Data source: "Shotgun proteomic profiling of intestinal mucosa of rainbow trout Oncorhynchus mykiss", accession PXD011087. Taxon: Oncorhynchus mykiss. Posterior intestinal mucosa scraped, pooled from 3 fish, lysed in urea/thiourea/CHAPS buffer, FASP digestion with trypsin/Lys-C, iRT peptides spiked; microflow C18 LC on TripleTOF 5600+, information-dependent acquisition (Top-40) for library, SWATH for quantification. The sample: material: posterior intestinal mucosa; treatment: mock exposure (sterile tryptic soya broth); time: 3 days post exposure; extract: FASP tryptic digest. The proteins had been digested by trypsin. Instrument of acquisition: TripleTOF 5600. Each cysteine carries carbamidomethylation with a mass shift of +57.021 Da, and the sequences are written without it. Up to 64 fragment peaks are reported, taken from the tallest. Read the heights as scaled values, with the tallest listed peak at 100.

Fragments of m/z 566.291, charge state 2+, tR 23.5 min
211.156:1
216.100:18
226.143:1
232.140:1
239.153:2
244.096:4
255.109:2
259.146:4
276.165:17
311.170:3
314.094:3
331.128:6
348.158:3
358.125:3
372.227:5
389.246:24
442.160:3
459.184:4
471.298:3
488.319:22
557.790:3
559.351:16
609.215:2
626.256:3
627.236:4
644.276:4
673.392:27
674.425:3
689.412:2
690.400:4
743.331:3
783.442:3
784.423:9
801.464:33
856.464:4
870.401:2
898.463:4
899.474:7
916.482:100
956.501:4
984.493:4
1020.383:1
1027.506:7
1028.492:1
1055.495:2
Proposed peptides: {"SQDQNAVLTR": 0.99}
Modifications: none
Calculated monoisotopic mass: 1130.5680 Da
Intensity explained: 84%
Bonds covered: 7 of 9
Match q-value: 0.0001
Measured neutral mass: 1130.567 Da
Stretches of unproven order: S1-Q2, T9-R10
Peak identities:
211.156:1 <unassigned>
216.100:18 <b2>
226.143:1 <unassigned>
232.140:1 <unassigned>
239.153:2 <unassigned>
244.096:4 <unassigned>
255.109:2 <unassigned>
259.146:4 <unassigned>
276.165:17 <y2>
311.170:3 <unassigned>
314.094:3 <b3-NH3>
331.128:6 <b3>
348.158:3 <unassigned>
358.125:3 <unassigned>
372.227:5 <y3-NH3>
389.246:24 <y3>
442.160:3 <b4-NH3>
459.184:4 <b4>
471.298:3 <y4-NH3>
488.319:22 <y4>
557.790:3 <unassigned>
559.351:16 <y5>
609.215:2 <unassigned>
626.256:3 <b6-H2O>
627.236:4 <b6-NH3>
644.276:4 <unassigned>
673.392:27 <y6>
674.425:3 <unassigned>
689.412:2 <unassigned>
690.400:4 <unassigned>
743.331:3 <b7>
783.442:3 <y7-H2O>
784.423:9 <y7-NH3>
801.464:33 <y7>
856.464:4 <unassigned>
870.401:2 <unassigned>
898.463:4 <y8-H2O>
899.474:7 <y8-NH3>
916.482:100 <y8>
956.501:4 <unassigned>
984.493:4 <unassigned>
1020.383:1 <unassigned>
1027.506:7 <y9-NH3>
1028.492:1 <unassigned>
1055.495:2 <unassigned>